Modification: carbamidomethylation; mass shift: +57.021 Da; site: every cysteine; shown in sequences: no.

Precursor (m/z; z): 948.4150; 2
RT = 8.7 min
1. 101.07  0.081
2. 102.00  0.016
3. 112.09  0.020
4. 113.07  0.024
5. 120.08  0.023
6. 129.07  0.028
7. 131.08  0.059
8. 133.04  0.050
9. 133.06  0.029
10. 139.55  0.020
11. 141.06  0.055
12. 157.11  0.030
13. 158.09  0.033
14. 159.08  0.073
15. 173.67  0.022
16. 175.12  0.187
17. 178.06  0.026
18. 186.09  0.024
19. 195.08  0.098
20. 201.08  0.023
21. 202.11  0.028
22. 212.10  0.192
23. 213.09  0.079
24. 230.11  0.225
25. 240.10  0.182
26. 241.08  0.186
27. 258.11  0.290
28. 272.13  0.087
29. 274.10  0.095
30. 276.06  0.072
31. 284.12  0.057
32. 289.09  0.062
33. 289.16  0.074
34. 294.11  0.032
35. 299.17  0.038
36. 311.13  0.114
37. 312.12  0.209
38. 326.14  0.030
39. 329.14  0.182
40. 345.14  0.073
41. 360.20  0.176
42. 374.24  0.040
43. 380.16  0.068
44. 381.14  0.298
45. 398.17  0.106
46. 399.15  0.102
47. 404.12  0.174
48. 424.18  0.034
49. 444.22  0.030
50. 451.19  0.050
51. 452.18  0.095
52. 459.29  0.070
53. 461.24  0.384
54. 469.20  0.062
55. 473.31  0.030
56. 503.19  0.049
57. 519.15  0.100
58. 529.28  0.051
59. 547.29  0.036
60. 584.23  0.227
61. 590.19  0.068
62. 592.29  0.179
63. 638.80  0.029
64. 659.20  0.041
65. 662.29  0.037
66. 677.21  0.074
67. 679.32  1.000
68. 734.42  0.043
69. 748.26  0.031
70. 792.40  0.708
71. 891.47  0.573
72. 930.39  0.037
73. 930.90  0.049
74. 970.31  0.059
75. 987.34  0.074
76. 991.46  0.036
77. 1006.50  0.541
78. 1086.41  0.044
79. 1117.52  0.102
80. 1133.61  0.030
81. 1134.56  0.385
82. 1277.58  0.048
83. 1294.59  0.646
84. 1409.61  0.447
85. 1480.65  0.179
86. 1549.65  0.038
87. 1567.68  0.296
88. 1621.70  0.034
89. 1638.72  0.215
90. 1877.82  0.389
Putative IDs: {"QEASADCQDVISMTANR": "confident"}
Modifications: only the fixed ones; Formula: C73H122N24O31S2; Calculated monoisotopic mass: 1894.8149 Da; Matched intensity: 79%; Bond coverage: 15 of 16; Observed mass: 1894.815 Da
Interpreted peaks: y6 at 679.32, y7 at 792.40, y11 at 1294.59, y8 at 891.47, y9 at 1006.50, y12 at 1409.61, y10 at 1134.56, y4 at 461.24, y14 at 1567.68, b2 at 258.11, b6-H2O at 584.23, a2 at 230.11, y15 at 1638.72, b3-NH3 at 312.12, y1 at 175.12, b2-NH3 at 241.08, b3 at 329.14, b2-H2O at 240.10, y5 at 592.29, y13 at 1480.65, y3 at 360.20, internal DCQ at 404.12, b3-H2O at 311.13, b4-H2O at 398.17, y10-NH3 at 1117.52, b4-NH3 at 399.15, internal DCQD at 519.15, internal SAD at 274.10, y2-NH3 at 272.13, a1 at 101.07, y2 at 289.16, b9-H2O at 987.34, internal AS at 159.08, internal ASAD at 345.14, internal DC at 276.06, internal CQ at 289.09, b5-H2O at 469.20, internal AS-CO at 131.08, internal AS-H2O at 141.06, Imm-C(cam) at 133.04, internal CQDV at 503.19, b10-H2O at 1086.41, y6-NH3 at 662.29, y15-NH3 at 1621.70, y1-NH3 at 158.09, y1-H2O at 157.11, y4-NH3 at 444.22, internal AN at 186.09, Imm-R-NH3 at 112.09

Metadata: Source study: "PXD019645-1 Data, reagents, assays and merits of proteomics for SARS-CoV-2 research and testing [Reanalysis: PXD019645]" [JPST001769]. The data also served to build spectral libraries for DIA and PRM assays of SARS-CoV-2 proteins. Proteolysis was carried out with trypsin. Data were collected on Orbitrap Fusion Lumos.